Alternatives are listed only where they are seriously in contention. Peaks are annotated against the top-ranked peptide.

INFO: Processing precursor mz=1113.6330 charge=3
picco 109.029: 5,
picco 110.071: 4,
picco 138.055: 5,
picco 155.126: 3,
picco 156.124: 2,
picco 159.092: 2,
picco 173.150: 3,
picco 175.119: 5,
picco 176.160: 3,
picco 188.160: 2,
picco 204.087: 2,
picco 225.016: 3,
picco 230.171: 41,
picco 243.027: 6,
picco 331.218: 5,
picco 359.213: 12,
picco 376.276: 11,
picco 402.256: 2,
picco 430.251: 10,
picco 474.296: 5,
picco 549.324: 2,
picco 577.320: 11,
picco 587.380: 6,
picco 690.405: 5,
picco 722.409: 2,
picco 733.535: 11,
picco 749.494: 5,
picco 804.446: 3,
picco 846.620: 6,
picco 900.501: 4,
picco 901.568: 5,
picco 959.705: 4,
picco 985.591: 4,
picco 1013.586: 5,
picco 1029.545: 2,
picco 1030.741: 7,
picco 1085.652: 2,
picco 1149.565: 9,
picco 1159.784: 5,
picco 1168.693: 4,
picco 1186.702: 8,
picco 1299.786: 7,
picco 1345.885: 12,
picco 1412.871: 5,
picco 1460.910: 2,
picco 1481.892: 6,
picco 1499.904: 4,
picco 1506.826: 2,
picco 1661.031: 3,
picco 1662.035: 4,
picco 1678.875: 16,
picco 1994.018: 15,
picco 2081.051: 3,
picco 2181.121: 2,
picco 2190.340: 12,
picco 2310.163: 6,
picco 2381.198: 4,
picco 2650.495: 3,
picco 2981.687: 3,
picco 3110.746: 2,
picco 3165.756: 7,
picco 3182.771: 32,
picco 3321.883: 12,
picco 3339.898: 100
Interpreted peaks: tag ion at 230.17, a1 at 331.22, b1 at 359.21, y1 at 376.28, a2 at 402.26, b2 at 430.25, a3 at 549.32, b3 at 577.32, b4 at 690.41, y2 at 733.54, b5 at 804.45, y3 at 846.62, y4 at 959.71, y5 at 1030.74, b8 at 1149.57, y6 at 1159.78, y8 at 1345.89, y9 at 1460.91, b9 at 1506.83, y11 at 1661.03, y11 isotope at 1662.04, b11 at 1678.88, b14 at 1994.02, b15 at 2081.05, y14 at 2190.34
Top hit: (tmt)-EAFLNTEDK(tmt)GDSLDSVEALIK(tmt)K(tmt)
Probability correct: 99%
Calculated monoisotopic mass: 3337.8792 Da
Mass error: -0.6 ppm
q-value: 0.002
From protein: Spectrin alpha chain, non-erythrocytic 1 (SPTAN1, Q13813)
Residues: 1465-1486
Taxon: Homo sapiens
Precursor neutral mass: 3337.877 Da
Residues the ladder does not order: T6-D8, G10-D11, S12-L13

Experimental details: Source organism: Homo sapiens. Recorded for this sample: strain: iPSC line with NKX2-1 GFP and SFTPC tdTomato reporters; material: iPSC-derived alveolar epithelial type 2 cells; genotype: doxycycline-inducible KRAS G12D in AAVS1; extract: whole proteome; tmt mix: doxycycline vs vehicle. Protease for the digest: trypsin. Instrument | Q Exactive HF-X. Multiply charged fragments may be listed at their singly charged m/z, since the data were charge-deconvoluted.